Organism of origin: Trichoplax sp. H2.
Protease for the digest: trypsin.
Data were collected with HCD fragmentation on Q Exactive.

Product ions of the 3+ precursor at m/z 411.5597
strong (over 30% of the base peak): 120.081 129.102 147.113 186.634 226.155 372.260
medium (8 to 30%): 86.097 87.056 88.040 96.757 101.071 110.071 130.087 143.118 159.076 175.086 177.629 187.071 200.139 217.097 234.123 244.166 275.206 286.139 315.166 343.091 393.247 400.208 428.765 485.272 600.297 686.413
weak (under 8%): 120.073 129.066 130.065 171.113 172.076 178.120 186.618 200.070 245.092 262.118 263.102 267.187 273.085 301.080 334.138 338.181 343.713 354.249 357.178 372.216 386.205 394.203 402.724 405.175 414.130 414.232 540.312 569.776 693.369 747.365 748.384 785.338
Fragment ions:
87.06	a1+
88.04	immonium D
120.08	immonium F
129.10	y1-H2O+
130.09	y1-NH3+
143.12	internal-AV-CO
147.11	y1+
159.08	internal-DA-CO
171.11	internal-AV
178.12	y3-NH3++
186.63	y3++
187.07	internal-DA
200.14	internal-AK
226.16	internal-PK
234.12	a2+
245.09	b2-NH3+
262.12	b2+
263.10	internal-FD
275.21	y2+
286.14	internal-DAV
315.17	internal-AKD
334.14	internal-FDA
343.71	y6++
354.25	y3-H2O+
357.18	internal-DAVA
372.26	y3+
393.25	y7++
414.23	internal-VAKD
428.77	y8++
686.41	y6+
Peptide: NFDAVAKDPKK
ID confidence: 0.98
Mods: none | Calculated monoisotopic mass: 1231.6561 Da | Error: +1.0 ppm | Bonds covered: 7 of 10 | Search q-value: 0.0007 | Protein: Protein disulfide-isomerase (TRIADDRAFT_52862, B3RMN2) | Measured neutral mass: 1231.657 Da | Order not shown by the fragments: N1-F2, A6-D8